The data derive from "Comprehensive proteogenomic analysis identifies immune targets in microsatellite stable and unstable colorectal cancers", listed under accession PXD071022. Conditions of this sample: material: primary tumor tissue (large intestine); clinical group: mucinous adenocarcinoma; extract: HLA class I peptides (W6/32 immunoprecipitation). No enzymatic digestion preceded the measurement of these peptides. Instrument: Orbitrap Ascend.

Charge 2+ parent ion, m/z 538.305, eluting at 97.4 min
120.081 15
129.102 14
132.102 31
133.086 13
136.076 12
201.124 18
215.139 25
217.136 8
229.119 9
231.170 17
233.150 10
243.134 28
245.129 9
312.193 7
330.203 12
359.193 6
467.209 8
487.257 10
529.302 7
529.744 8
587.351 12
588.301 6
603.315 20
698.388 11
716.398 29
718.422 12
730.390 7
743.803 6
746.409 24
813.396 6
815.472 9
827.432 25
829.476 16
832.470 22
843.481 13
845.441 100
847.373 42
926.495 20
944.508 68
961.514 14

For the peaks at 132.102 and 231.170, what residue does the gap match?
Between the peaks lies a gap of 99.068, matching valine (V), for which the residue mass is 99.068.

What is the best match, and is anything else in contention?
KETPFLEVI (prob. 99%)

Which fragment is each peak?
imm(F) = 120.08, y1 = 132.10, int(EV-CO) = 201.12, int(LE-CO) = 215.14, int(PF-CO) = 217.14, int(EV) = 229.12, y2 = 231.17, int(LE) = 243.13, int(PF) = 245.13, b3 = 359.19, int(PFLE) = 487.26, p-H2O²⁺ = 529.30, b5 = 603.32, b6-H2O = 698.39, b6 = 716.40, b7-H2O = 827.43, b7 = 845.44, b8-H2O = 926.50, b8 = 944.51

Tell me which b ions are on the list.
b3, b5, b6, b7 and b8.

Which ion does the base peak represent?
Ion b7 is the peak at m/z 845.441: the first 7 residues (KETPFLE), charge 1+.

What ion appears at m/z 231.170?
m/z 231.170, ion y2, the last 2 residues (VI), charge 1+.